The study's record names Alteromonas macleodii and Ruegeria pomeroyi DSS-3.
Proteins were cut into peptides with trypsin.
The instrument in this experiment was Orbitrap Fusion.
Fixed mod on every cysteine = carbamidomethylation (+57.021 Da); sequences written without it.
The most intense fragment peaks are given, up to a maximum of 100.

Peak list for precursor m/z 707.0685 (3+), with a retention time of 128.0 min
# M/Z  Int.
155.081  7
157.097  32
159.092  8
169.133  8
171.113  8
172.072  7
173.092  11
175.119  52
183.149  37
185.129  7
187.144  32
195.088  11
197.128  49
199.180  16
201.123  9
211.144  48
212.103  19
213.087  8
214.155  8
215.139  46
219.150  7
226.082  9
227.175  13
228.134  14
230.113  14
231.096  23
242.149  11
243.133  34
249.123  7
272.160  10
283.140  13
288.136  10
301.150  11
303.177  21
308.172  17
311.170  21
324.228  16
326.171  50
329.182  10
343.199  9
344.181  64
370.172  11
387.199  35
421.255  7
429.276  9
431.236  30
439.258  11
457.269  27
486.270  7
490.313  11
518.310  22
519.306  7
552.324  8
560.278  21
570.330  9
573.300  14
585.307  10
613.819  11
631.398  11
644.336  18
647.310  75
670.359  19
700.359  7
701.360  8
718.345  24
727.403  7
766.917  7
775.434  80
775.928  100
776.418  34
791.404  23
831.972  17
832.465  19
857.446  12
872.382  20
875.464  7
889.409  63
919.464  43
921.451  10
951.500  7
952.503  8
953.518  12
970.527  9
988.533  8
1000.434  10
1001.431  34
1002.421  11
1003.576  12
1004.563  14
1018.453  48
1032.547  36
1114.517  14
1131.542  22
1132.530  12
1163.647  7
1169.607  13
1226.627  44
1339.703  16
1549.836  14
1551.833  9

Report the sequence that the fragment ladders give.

Charge 3+ and m/z 707.0685 put the neutral mass of the precursor at 2118.184 Da.

With water plus a proton (19.018) as the starting point, the y ladder from the C-terminus reads:
y1 175.119: +156.101 = R
y3 387.199: +212.080 = a gap, perhaps D + P
y4 486.270: +99.071 = V
y5 573.300: +87.030 = S
y6 644.336: +71.036 = A
y7 791.404: +147.068 = F
y8 919.464: +128.060 = Q
y9 1032.547: +113.083 = L/I
y10 1169.607: +137.060 = H
y11 1226.627: +57.020 = G
y12 1339.703: +113.076 = L/I
y14 1549.836: +210.133 = a gap, perhaps L/I + P
The whole peptide (MH+) lies 569.35 above the last y ion, matching unidentified residues

b ions in order from the N-terminus, measured from a proton (1.007):
b2 215.139: +214.132 = a gap, perhaps L/I + T
b3 344.181: +129.042 = E
b4 457.269: +113.088 = L/I

Across the two ladders, b 457.269 to the complement of y 1549.836: 113.09 = L/I

From these steps alone: <gap 214.132>ELL<gap 210.133>LGHLQFASV<gap 212.080>R. L is written for L/I.

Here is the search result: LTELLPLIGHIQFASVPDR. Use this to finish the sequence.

LT weighs 214.132, for the gap of 214.132.
PL weighs 210.137, for the gap of 210.133.
PD weighs 212.080, for the gap of 212.080.
Its calculated mass is 2118.184 Da, and the precursor gives 2118.184.

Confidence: very strong
What each peak is:
775.93  y14(2+) 13C
775.43  y14(2+)
344.18  b3
175.12  y1
326.17  b3-18
197.13  b2-18
215.14  b2
1226.63  y11
919.46  y8
1032.55  y9
387.20  y3
187.14  a2
457.27  b4
791.40  y7
518.31  internal PLIGH
670.36  y12(2+)
644.34  y6
831.97  y15(2+)
308.17  internal IGH
1339.70  y12
324.23  internal LLP
573.30  y5
1549.84  y14
1169.61  y10
370.17  y3-17
613.82  y11(2+)
439.26  b4-18
585.31  y10(2+)
421.26  internal LIGH
766.92  y14-17(2+)
486.27  y4
Looks chimeric with: GVATQIFSALLENGASEQGAR (3+, m/z 707.03): b2 157.10, b3 228.13, y3 303.18, b4 329.18, y4 431.24, y5 560.28, y6 647.31, y7 718.35, b9 875.46, y9 889.41, y10 1018.45, y11 1131.54